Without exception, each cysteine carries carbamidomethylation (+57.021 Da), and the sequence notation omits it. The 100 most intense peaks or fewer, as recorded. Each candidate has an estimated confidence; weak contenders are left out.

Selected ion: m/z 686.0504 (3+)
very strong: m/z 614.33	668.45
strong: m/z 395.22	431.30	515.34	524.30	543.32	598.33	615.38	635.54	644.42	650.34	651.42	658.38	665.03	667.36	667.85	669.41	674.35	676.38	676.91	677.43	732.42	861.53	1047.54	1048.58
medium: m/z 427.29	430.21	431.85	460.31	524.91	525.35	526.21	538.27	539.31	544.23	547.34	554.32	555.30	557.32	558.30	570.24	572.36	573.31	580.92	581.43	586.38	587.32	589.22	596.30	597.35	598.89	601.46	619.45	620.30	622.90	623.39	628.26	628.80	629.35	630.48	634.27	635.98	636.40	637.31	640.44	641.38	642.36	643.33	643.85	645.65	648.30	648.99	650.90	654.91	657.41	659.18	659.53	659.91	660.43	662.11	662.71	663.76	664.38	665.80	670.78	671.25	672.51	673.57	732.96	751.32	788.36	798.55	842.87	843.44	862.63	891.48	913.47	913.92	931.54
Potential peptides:
1. VLTEEVFIYTPLLSYLR (0.90)
Precursor error: +0.1 ppm
Intensity explained: 7%
Bonds covered: 5 of 16
Order taken from the database: V1-E5, F7-I8, Y9-T10, P11-L13, S14-R17
Peak identities: y4 (538.27), y7 (861.53), b5 (572.36), b6 (671.25), b8 (931.54), b10^2 (598.33), y7-H2O (843.44), b5-H2O or y9-H2O^2 (554.32), y7 13C (862.63)

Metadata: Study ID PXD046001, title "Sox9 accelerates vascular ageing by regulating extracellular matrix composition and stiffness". The origin of the sample is Homo sapiens. Cells produced ECM on gelatin-coated plates with ascorbate, decellularized with Triton/NH4OH, acetone precipitated, deglycosylated (GAG lyases, PNGaseF), reduced, alkylated, trypsin digested; nanoLC C18 50 cm, 60 min gradient, Orbitrap Fusion Lumos, label-free DDA. Sample conditions: strain: primary aortic vascular smooth muscle cells; material: decellularized extracellular matrix; genotype: Sox9 overexpression; treatment: EGFP-CMV-Sox9 adenovirus; cell state: young (early passage). Digested with trypsin. The mass spectrometer used for acquisition was Orbitrap Fusion Lumos. Fragments were measured at unit resolution, so match them within 0.5 m/z.